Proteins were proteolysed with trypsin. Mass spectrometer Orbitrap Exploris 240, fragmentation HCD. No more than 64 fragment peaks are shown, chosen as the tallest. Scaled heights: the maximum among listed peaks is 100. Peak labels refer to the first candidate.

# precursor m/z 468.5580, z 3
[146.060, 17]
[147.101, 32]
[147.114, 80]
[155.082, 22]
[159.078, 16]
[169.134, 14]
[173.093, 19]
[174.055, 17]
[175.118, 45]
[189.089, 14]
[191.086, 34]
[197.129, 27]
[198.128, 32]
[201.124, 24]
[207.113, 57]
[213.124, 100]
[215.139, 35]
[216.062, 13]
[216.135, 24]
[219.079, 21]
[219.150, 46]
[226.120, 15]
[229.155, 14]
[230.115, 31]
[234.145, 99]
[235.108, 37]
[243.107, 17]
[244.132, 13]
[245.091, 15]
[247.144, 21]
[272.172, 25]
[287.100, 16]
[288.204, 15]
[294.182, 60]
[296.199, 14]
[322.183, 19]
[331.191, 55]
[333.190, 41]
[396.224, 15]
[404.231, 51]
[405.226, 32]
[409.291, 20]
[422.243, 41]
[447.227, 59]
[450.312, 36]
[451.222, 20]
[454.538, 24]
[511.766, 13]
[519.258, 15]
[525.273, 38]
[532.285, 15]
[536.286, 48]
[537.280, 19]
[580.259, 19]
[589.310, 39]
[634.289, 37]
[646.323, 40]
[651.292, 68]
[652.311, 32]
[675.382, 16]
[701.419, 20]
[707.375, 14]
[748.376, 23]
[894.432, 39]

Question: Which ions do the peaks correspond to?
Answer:
147.114,y1
294.182,y2
422.243,y4
536.286,y5
894.432,y9
511.766,y10(2+)
219.079,b2
404.231,y4-H2O
519.258,y5-NH3
634.289,y6-NH3
155.082,b2-CH4SO
191.086,a2
447.227,precursor-CH4SO(3+)

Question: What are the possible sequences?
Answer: M[Oxidation]AYKGSVDNGAFK (confident, 99%)

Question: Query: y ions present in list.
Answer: y1, y2, y4, y5, y9 and y10.

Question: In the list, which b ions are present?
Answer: b2.